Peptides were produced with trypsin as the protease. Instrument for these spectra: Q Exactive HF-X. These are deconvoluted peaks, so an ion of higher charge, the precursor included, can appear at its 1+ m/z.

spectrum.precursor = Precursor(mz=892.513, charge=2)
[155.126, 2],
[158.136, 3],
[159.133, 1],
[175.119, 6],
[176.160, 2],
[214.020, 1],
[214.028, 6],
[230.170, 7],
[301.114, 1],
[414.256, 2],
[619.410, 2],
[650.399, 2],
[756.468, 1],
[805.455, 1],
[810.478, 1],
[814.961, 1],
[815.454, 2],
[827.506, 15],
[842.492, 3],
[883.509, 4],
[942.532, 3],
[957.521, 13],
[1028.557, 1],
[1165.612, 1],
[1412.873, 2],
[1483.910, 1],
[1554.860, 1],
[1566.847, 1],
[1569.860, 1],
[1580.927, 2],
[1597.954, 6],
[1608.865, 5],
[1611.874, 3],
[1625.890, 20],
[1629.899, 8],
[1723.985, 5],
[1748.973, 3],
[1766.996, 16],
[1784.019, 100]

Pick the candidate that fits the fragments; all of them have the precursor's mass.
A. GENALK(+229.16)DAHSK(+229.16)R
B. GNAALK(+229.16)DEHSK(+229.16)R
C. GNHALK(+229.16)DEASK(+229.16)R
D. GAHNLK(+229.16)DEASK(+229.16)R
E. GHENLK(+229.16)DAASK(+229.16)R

Candidate A.

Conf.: 0.99
Interpreted peaks:
precursor: 1784.02
y5: 827.51
b7: 957.52
tag ion: 230.17
y10: 1597.95
y1: 175.12
precursor-H2O++: 883.51
y6: 942.53
b6: 842.49
y10-NH3: 1580.93
y8: 1412.87
y7++: 650.40
y3: 619.41
y5-NH3: 810.48
b3: 301.11
b11++: 805.46
y9: 1483.91
y4: 756.47
b8: 1028.56
b9: 1165.61